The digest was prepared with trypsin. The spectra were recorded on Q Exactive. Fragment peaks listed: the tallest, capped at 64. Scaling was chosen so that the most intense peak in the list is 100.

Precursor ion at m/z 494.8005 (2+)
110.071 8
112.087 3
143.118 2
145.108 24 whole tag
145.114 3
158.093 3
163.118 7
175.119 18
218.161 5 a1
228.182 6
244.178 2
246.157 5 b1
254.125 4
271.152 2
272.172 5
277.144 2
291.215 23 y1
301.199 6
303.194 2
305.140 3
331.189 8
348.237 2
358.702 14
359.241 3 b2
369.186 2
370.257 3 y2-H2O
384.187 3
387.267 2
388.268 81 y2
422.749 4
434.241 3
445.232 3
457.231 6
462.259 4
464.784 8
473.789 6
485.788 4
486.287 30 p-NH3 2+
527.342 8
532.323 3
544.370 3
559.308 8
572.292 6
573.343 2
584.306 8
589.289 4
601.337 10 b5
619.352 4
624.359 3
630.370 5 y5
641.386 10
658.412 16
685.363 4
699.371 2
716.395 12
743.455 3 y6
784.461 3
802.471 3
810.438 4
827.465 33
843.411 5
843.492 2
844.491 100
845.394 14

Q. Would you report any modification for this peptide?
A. Yes. To be listed: an iTRAQ 4-plex tag on the N-terminus and an iTRAQ 4-plex tag on K7.

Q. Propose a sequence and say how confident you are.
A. (itraq4)-TLAGNPK(itraq4)
Chance of being right: 0.90

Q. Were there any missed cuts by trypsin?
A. No site was missed.

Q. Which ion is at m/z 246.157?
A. For m/z 246.157, the assignment is b1: the first residue (T), charge 1+.

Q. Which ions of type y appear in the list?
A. y1, y2, y5 and y6.